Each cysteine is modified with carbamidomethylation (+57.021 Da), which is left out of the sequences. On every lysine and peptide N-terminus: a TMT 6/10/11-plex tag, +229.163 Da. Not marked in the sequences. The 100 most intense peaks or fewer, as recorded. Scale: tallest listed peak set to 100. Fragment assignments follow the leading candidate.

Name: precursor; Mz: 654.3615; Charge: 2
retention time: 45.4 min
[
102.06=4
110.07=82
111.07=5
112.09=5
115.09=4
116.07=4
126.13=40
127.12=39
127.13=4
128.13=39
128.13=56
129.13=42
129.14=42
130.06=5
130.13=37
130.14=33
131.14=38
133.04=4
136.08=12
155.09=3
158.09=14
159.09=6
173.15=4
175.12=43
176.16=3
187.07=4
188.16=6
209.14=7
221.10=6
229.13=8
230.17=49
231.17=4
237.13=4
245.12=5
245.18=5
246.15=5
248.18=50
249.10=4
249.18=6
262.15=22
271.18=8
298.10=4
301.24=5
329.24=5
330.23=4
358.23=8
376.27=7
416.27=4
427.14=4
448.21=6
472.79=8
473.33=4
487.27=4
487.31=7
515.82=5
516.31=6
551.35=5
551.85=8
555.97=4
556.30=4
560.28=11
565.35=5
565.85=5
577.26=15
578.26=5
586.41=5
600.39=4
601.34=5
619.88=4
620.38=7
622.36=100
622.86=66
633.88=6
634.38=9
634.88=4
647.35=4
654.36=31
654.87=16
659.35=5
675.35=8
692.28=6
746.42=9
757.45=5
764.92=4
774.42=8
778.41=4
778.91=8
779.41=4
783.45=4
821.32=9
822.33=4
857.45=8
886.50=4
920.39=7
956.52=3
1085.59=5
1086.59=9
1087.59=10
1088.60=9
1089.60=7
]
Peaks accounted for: 175.12 is y1; 358.23 is b1; 487.27 is b2; 675.35 is b4; 774.42 is b5; 158.09 is y1-NH3; 271.18 is y2-NH3; 757.45 is y7-CH4SO; 886.50 is y8-CH4SO; 857.45 is b6-CH4SO; 956.52 is b7-CH4SO; 330.23 is a1; 647.35 is a4; 746.42 is a5; 622.36 is p-CH4SO^2+; 654.36 is p^2+; 102.06 is imm(E); 112.09 is imm(R-NH3); 230.17 is cleaved tag; 126.13 is reporter ion; 127.12 is reporter ion; 127.13 is reporter ion; 128.13 is reporter ion; 128.13 is reporter ion; 129.13 is reporter ion; 129.14 is reporter ion; 130.13 is reporter ion; 130.14 is reporter ion; 131.14 is reporter ion; 231.17 is cleaved tag isotope; 622.86 is p-CH4SO^2+ isotope; 654.87 is p^2+ isotope
Shortlist: {"QESTVM[+15.9949]VLR": "highly likely"}
PTMs: oxidation on M6
Formula: C52[13C]4H99N14[15N]O18S
Theoretical neutral mass: 1306.7118 Da
Precursor error: -2.5 ppm
Matched intensity: 59%
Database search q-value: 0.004
Species: Mus musculus
Observed mass: 1306.708 Da
Order not shown by the fragments: S3-T4, M6-L8

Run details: Species of origin: Mus musculus. Experimental condition: material: CD4+ T cell blasts; extract: streptavidin affinity purification; mixed: p110δ-AviTag vs control pull-down, unstimulated vs TCR-stimulated. Digestion of the proteins employed trypsin. Fragmentation was carried out by HCD, with Q Exactive Plus as the instrument.